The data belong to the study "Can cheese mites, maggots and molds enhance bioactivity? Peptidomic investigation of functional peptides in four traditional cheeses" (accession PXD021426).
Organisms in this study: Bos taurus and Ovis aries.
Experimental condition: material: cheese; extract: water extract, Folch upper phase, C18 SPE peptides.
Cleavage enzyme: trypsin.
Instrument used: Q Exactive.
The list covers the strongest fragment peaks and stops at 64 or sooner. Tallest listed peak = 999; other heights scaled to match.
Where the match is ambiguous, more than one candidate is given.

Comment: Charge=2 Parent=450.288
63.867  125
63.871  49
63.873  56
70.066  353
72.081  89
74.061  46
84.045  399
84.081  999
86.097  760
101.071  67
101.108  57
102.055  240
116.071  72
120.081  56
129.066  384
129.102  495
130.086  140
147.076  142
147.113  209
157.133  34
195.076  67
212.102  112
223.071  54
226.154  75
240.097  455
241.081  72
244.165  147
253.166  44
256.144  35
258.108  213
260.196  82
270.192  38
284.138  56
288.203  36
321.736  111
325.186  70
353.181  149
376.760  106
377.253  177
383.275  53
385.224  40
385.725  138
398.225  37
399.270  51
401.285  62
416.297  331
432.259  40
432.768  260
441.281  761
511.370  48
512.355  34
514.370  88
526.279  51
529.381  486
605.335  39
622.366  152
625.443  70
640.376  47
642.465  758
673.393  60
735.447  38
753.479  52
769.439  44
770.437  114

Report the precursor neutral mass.
898.561 Da [(m/z − 1.00728) × 2].

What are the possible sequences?
EQLLRLK
ID confidence: near certain, 99%

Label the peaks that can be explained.
84.05,Imm-E-H2O
84.08,Imm-K-NH3
86.10,Imm-L/I
101.07,Imm-Q
101.11,Imm-K
102.06,a(1)
129.10,y(1)-H2O
130.09,y(1)-NH3
147.11,y(1)
240.10,b(2)-H2O
241.08,b(2)-NH3
258.11,b(2)
260.20,y(2)
270.19,int(LR)
321.74,y(5)²⁺
353.18,b(3)-H2O
377.25,y(6)-NH3²⁺
383.28,int(LLR)
399.27,y(3)-NH3
416.30,y(3)
441.28,p-H2O²⁺
511.37,y(4)-H2O
512.36,y(4)-NH3
529.38,y(4)
622.37,b(5)-H2O
625.44,y(5)-NH3
640.38,b(5)
642.47,y(5)
735.45,b(6)-H2O

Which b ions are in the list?
b2 and b5.

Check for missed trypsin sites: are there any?
Total missed: 1 (after R5).

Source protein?
Alpha-S1-casein (CSN1S1, P02662, Bos taurus), residues 111 to 117; number of other genes with the same peptide: 2.